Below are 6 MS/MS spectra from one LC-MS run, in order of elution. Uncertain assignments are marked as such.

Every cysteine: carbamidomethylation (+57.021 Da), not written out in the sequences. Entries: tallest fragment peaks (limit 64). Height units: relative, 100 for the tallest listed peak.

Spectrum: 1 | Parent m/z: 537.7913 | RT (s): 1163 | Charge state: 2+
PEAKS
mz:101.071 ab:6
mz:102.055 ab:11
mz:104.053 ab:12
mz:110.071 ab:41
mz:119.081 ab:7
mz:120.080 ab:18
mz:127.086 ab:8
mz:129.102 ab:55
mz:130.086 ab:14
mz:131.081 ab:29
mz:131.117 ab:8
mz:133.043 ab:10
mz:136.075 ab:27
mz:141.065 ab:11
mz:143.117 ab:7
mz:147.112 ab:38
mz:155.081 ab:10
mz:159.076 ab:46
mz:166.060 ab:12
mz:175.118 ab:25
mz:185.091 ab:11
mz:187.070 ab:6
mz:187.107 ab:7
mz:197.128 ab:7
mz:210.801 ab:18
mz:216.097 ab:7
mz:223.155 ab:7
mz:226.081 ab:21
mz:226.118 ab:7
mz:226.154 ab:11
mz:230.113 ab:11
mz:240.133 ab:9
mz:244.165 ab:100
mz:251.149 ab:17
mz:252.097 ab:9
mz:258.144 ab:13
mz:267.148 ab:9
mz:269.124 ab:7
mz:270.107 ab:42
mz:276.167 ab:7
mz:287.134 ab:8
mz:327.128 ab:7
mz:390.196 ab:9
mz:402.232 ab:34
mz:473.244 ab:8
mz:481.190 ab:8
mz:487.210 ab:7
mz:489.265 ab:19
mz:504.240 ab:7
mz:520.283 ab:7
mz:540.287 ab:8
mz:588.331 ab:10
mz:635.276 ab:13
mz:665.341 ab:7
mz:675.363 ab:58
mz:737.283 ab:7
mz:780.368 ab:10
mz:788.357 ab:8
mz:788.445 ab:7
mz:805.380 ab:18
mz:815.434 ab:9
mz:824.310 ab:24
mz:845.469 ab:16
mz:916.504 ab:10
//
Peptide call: SAAGISVSPSAK, 99%
Elemental formula: C45H79N13O17
Precursor mass error: -3.4 ppm
Residues whose order the peaks leave open: S1-A2, P9-A11
Labelled peaks: y1-H2O at 129.102 | y1-NH3 at 130.086 | a2 at 131.081 | b2-H2O at 141.065 | y1 at 147.112 | b2 at 159.076 | b3 at 230.113 | int. GIS-H2O at 240.133 | int. GIS at 258.144 | b4-H2O at 269.124 | b4 at 287.134 | y4 at 402.232 | y5 at 489.265 | y6 at 588.331 | y7 at 675.363 | y8 at 788.445 | y9 at 845.469 | y10 at 916.504

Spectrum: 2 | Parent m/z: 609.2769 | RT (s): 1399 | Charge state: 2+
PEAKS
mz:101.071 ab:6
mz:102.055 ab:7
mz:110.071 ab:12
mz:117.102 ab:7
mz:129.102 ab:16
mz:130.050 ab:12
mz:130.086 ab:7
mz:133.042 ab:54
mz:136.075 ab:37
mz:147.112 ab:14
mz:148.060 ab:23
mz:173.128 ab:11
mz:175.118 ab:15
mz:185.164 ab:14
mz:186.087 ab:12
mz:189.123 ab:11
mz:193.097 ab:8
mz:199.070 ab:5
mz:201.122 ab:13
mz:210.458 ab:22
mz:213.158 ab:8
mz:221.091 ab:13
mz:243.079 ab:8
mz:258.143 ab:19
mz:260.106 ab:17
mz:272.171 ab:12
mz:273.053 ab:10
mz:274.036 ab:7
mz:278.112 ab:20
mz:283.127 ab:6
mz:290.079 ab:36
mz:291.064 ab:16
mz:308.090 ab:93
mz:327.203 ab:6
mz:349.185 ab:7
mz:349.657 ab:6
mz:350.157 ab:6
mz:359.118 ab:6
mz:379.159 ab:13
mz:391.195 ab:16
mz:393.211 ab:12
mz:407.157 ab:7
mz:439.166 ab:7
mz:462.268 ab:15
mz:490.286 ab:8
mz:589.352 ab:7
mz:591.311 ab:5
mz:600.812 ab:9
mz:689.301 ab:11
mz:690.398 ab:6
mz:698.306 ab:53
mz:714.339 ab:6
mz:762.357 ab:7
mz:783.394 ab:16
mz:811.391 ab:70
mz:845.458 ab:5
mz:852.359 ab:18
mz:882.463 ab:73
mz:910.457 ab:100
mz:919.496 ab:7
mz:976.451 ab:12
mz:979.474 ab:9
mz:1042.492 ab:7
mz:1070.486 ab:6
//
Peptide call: RPGEEEIVCE, 70%
Labelled peaks: Imm-E at 102.055 | y1-H2O at 130.050 | Imm-C(cam) at 133.042 | y1 at 148.060 | y2-H2O at 290.079 | y2 at 308.090 | b6^2 at 349.657 | y3 at 407.157 | b6 at 698.306 | a7 at 783.394 | b7 at 811.391 | a8 at 882.463 | b8 at 910.457 | a9 at 1042.492 | b9 at 1070.486

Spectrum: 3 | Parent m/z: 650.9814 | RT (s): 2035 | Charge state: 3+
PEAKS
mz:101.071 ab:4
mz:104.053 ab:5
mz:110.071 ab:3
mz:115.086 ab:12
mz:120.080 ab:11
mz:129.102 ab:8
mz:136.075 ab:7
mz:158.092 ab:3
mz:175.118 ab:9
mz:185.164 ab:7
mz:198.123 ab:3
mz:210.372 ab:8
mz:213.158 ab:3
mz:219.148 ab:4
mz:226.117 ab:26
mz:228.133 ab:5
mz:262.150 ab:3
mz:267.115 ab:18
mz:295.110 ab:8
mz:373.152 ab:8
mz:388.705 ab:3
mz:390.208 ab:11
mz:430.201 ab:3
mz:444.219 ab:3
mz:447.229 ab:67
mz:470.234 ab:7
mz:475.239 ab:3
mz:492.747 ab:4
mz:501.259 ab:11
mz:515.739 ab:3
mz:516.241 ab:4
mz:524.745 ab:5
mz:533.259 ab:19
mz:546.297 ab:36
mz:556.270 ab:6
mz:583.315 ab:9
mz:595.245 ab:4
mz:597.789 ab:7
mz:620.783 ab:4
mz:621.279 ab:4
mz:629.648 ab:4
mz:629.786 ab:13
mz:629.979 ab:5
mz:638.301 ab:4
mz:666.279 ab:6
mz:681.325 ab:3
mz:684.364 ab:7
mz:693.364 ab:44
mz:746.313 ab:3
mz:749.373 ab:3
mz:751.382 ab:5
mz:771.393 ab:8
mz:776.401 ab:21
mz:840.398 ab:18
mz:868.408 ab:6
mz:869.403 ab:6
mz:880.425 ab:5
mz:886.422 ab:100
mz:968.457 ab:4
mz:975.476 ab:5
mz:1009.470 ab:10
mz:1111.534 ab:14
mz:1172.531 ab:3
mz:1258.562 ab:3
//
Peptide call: unknown

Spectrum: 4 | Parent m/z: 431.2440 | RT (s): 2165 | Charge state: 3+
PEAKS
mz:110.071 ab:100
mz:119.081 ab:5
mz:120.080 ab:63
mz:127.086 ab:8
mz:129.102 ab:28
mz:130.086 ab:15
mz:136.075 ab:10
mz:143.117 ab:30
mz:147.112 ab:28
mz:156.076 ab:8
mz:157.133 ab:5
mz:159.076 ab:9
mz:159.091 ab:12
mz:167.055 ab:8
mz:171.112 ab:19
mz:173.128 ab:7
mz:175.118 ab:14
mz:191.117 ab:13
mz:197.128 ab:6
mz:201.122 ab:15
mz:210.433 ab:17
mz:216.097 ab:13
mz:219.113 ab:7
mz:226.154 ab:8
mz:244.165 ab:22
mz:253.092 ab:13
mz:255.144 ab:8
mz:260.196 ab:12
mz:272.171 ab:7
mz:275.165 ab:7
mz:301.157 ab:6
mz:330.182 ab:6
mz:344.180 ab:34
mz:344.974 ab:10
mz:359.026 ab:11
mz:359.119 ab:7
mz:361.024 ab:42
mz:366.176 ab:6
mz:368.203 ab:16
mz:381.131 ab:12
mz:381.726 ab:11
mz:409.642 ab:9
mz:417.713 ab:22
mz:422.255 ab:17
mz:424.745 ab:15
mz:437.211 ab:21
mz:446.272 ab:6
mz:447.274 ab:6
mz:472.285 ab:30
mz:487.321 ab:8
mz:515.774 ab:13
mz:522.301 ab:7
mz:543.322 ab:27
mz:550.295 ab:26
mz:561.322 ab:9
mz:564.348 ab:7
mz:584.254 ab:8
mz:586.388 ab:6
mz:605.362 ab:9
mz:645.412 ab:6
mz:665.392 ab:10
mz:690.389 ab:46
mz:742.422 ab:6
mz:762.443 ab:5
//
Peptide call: HN[+0.9840]IALHFLTPK, 98%
Elemental formula: C61H94N16O15
Precursor mass error: +1.3 ppm
Residues whose order the peaks leave open: H1-N2, L8-T9
Labelled peaks: Imm-H at 110.071 | Imm-F at 120.080 | y1-H2O at 129.102 | y1-NH3 at 130.086 | y1 at 147.112 | b4^2 at 219.113 | y2-H2O at 226.154 | y2 at 244.165 | b2 at 253.092 | b6^2 at 344.180 | b3 at 366.176 | b7^2 at 417.713 | b4 at 437.211 | b9-H2O^2 at 515.774 | a5 at 522.301 | b5 at 550.295 | y5 at 605.362 | y6 at 742.422

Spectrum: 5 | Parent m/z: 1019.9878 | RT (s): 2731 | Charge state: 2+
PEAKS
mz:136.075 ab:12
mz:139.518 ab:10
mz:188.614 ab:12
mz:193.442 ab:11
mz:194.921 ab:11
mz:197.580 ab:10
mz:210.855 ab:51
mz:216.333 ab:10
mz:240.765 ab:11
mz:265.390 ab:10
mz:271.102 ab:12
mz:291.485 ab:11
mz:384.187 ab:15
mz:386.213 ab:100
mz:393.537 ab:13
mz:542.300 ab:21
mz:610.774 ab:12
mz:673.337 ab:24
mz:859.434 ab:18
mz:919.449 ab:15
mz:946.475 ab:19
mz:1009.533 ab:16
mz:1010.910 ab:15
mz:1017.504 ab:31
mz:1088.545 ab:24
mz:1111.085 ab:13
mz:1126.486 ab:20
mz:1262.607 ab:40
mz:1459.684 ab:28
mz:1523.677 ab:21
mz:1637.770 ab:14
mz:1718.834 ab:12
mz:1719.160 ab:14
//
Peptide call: GSGSIINM[+15.9949]SSAASSVMGVPNR isolated at M+1, 90%
Elemental formula: C81H140N26O31S2
Residues whose order the peaks leave open: G1-I6, N7-M8, S14-V15, G17-V18, P19-R21
Labelled peaks: b4-H2O at 271.102 | b5-H2O at 384.187 | y3 at 386.213 | y5 at 542.300 | y6 at 673.337 | y8 at 859.434 | y9 at 946.475 | y10 at 1017.504 | y11 at 1088.545 | y13 at 1262.607 | y15-CH4SO at 1459.684 | y15 at 1523.677

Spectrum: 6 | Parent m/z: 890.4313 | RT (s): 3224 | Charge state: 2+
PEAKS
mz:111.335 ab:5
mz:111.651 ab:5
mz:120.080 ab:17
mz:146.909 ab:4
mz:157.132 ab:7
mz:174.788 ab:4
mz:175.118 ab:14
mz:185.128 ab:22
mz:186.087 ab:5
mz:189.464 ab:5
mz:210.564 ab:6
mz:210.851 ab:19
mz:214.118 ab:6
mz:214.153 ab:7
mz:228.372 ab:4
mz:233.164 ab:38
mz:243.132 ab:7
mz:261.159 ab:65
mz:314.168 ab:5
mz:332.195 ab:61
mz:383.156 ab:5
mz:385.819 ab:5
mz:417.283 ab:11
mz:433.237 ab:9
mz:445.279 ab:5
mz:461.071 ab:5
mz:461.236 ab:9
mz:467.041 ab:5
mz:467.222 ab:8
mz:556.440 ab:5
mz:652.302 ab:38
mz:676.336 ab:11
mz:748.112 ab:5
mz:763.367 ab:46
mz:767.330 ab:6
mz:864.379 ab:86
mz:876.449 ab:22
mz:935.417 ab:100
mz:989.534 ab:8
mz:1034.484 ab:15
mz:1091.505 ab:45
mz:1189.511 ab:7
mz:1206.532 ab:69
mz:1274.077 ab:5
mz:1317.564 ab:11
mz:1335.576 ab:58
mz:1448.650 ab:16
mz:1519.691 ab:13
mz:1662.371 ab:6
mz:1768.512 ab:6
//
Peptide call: FLALEN[+0.9840]GVAPDNAYER, 99%
Elemental formula: C79H118N20O27
Precursor mass error: +0.3 ppm
Residues whose order the peaks leave open: F1-L2, N12-A13, Y14-E15
Labelled peaks: Imm-F at 120.080 | int. LA-CO at 157.132 | y1 at 175.118 | int. LA at 185.128 | int. NA at 186.087 | a2 at 233.164 | int. LE at 243.132 | b2 at 261.159 | int. ALE at 314.168 | b3 at 332.195 | a4 at 417.283 | b4 at 445.279 | y3 at 467.222 | y5 at 652.302 | y6 at 767.330 | y7 at 864.379 | y8 at 935.417 | y9 at 1034.484 | y10 at 1091.505 | y11-NH3 at 1189.511 | y11 at 1206.532 | y12-H2O at 1317.564 | y12 at 1335.576 | y13 at 1448.650 | y14 at 1519.691

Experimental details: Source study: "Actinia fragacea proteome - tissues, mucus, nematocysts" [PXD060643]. Species of origin: Actinia fragacea. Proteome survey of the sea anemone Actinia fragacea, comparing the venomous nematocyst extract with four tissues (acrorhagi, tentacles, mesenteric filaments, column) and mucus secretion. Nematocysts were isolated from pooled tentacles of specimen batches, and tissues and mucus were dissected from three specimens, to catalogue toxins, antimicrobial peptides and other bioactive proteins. The digest was prepared with trypsin. The data come from Q Exactive HF.